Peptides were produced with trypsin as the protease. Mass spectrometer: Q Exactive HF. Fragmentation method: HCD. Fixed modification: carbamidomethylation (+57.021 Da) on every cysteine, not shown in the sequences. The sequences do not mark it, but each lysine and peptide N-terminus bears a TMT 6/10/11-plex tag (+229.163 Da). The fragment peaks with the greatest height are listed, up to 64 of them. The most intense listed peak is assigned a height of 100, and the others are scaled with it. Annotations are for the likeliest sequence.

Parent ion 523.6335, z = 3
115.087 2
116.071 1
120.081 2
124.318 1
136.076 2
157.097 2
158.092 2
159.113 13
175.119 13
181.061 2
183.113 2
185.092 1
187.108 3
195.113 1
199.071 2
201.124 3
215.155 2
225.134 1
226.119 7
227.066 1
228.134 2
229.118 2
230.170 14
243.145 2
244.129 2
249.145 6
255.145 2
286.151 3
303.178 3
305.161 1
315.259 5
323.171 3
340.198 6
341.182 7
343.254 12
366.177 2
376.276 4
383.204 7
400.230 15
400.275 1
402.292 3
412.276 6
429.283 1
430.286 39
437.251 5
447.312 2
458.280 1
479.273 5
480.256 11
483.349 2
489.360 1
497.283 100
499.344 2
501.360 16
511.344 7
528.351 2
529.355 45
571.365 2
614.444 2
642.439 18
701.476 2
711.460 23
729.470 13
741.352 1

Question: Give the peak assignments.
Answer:
  158.092 y1-17
  159.113 internal-SV-28
  175.119 y1
  183.113 internal-IS-18
  187.108 internal-SV
  195.113 internal-PP
  201.124 internal-IS
  226.119 internal-PQ
  229.118 internal-VE
  230.170 whole tag
  249.145 y4^2+
  286.151 y2-17
  303.178 y2
  315.259 a1
  323.171 internal-PPQ
  343.254 b1
  383.204 y3-17
  400.230 y3
  402.292 a2
  412.276 b2-18
  430.286 b2
  479.273 y4-18
  480.256 y4-17
  497.283 y4
  501.360 a3
  511.344 b3-18
  529.355 b3
  614.444 a4
  642.439 b4
  701.476 a5
  711.460 b5-18
  729.470 b5
  741.352 y6

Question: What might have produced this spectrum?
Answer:
* LSVISVEDPPQR (99%)

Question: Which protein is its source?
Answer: Electron transfer flavoprotein subunit beta (ETFB, P38117), residues 222 to 233.

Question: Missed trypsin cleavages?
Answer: Count: 0.

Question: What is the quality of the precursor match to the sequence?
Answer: The error is +0.9 ppm relative to the theoretical m/z of 523.6330.

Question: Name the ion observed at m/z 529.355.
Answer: m/z 529.355 corresponds to b3, i.e. the first 3 residues (LSV), charge 1+.